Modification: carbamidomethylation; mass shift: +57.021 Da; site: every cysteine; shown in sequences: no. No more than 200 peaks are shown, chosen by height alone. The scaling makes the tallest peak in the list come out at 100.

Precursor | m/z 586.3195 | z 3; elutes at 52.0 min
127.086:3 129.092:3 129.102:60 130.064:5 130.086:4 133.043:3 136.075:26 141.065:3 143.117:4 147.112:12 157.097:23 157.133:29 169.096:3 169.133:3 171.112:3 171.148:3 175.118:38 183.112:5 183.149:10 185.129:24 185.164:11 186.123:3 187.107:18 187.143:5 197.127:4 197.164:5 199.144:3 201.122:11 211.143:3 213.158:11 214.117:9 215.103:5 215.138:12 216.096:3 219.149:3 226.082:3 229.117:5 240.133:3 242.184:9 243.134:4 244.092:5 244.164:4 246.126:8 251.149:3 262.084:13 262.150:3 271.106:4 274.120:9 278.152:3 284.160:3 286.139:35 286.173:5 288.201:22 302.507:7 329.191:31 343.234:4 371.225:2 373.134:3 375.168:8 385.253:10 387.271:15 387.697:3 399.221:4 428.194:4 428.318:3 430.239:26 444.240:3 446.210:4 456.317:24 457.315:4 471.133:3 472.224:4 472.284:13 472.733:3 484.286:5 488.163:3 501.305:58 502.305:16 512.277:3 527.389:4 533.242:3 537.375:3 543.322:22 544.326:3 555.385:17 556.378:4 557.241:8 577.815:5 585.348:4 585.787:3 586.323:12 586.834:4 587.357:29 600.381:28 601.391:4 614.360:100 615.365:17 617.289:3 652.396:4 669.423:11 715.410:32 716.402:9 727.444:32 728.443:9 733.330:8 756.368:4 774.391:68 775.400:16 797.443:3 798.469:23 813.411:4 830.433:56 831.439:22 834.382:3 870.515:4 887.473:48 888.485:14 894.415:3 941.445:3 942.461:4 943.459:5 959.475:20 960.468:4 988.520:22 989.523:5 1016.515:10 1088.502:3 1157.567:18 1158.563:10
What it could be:
#1 KLTIVNEEDDVNVIR: 99%
Mods: none
Theoretical neutral mass: 1755.9367 Da
Error: -0.0 ppm
Share of listed intensity explained: 30%
Backbone bonds with an ion: 13 of 14
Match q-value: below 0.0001
Protein: MICOS complex subunit MIC19 (100116843, A0A7M7LUA7)
Location: 9-23
Protein's organism: Nasonia vitripennis
Stretches of unproven order: K1-L2
Fragment assignments:
175.118  y1
242.184  b2
288.201  y2
343.234  b3
373.134  NEE internal
387.271  y3
456.317  b4
484.286  y4-17
488.163  NEED internal
501.305  y4
502.305  y4 isotope
527.389  a5
537.375  b5-18
555.385  b5
600.381  y5
652.396  b6-17
669.423  b6
715.410  y6
798.469  b7
813.411  y7-17
830.433  y7
831.439  y7 isotope
942.461  y8-17
943.459  y8-17 isotope
959.475  y8
1088.502  y9
1157.567  b10
1158.563  b10 isotope
Probable co-eluting peptide: ALTCIAASPLR, 2+, precursor 586.83. Ions: b2 185.129, b3 286.173, y3 385.253, y4 472.284, y5 543.322, y6 614.360, y7 727.444, y8 887.473, y9 988.520

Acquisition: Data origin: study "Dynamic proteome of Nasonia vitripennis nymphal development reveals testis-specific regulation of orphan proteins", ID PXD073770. Sample organism: Nasonia vitripennis. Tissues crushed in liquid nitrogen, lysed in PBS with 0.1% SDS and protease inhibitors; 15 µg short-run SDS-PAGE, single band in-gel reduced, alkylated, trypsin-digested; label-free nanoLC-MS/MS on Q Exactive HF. Digestion of the proteins employed trypsin. Acquisition was done on Q Exactive HF.